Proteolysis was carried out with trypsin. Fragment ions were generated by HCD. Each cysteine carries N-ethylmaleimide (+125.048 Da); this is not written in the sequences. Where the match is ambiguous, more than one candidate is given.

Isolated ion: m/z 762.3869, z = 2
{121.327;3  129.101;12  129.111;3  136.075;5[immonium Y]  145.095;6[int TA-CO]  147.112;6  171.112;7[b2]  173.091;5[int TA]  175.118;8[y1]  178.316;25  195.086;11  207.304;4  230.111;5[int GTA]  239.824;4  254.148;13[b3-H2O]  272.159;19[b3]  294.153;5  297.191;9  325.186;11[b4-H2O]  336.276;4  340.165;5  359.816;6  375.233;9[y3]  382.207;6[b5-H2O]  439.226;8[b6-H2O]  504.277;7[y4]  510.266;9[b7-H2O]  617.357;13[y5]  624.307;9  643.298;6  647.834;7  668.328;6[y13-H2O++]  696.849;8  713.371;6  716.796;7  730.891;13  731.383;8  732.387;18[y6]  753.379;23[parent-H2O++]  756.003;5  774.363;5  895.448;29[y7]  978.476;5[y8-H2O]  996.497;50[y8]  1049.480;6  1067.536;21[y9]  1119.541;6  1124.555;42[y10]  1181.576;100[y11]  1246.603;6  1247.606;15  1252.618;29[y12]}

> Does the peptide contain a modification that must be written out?
No modifications to list.

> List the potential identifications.
- LGTAGGATYDLESIR - confident, 99%